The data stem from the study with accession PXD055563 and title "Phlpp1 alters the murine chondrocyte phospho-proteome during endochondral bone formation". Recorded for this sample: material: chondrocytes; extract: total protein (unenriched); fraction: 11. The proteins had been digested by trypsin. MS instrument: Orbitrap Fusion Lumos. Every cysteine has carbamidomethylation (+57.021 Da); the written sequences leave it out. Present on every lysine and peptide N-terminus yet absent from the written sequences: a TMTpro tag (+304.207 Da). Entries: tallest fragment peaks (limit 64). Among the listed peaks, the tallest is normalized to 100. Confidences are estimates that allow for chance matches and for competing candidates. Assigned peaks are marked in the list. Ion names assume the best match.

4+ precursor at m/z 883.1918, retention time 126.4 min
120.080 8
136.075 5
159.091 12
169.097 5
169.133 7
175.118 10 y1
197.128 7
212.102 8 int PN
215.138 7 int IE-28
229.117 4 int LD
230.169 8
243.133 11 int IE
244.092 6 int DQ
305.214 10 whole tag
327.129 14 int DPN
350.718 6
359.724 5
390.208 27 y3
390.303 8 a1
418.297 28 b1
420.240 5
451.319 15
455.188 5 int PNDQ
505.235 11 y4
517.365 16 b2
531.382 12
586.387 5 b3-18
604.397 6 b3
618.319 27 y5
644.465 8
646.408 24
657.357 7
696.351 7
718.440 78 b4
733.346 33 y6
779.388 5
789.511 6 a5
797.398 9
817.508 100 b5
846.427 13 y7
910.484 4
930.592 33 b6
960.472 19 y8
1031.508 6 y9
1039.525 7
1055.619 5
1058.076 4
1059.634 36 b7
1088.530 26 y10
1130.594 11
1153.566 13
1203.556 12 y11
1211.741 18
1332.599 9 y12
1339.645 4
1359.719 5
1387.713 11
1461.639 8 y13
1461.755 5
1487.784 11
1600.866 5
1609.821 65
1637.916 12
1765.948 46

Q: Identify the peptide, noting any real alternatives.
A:
#1 LVSNVIELLDVDPNDQEEDGANIDLDSQR [99%]